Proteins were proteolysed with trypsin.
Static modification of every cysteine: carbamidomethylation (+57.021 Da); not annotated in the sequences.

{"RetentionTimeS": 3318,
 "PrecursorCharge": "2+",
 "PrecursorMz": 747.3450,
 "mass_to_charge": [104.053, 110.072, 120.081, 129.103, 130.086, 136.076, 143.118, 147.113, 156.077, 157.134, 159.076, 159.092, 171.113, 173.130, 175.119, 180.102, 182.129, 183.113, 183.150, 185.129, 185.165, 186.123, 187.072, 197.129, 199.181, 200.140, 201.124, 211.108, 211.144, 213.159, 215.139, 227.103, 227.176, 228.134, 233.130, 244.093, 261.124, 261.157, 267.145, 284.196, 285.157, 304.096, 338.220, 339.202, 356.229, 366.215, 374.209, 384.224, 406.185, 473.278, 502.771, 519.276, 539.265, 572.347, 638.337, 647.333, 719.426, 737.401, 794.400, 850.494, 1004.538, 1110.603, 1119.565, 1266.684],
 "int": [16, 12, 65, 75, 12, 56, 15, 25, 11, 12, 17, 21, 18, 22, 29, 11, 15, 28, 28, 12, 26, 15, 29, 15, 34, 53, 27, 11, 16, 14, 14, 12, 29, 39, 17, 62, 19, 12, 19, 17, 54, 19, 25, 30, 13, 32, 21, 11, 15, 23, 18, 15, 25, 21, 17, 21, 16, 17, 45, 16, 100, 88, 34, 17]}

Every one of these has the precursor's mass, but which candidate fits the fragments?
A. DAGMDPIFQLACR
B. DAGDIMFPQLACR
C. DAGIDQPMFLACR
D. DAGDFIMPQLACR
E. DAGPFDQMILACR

Candidate A, DAGMDPIFQLACR. Matching the b and y ions to the spectrum gives 10 for A, 6 for B, 5 for C, 6 for D and 5 for E.

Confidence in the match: high, 99%
Matched peaks: [(175.119, "y1"), (406.185, "y3"), (519.276, "y4"), (647.333, "y5"), (794.400, "y6"), (1004.538, "y8"), (502.771, "y8^2"), (1119.565, "y9"), (187.072, "b2"), (244.093, "b3"), (159.076, "a2"), (304.096, "internal-GMD"), (104.053, "imm(M)"), (120.081, "imm(F)")]
Likely also present: QVGVPYIVVFMNK, 2+, precursor 747.41. Ions: y1 147.113, b2 228.134, y2 261.157, b3 285.157, b4 384.224, y4 539.265, y5 638.337, y6 737.401, y9 1110.603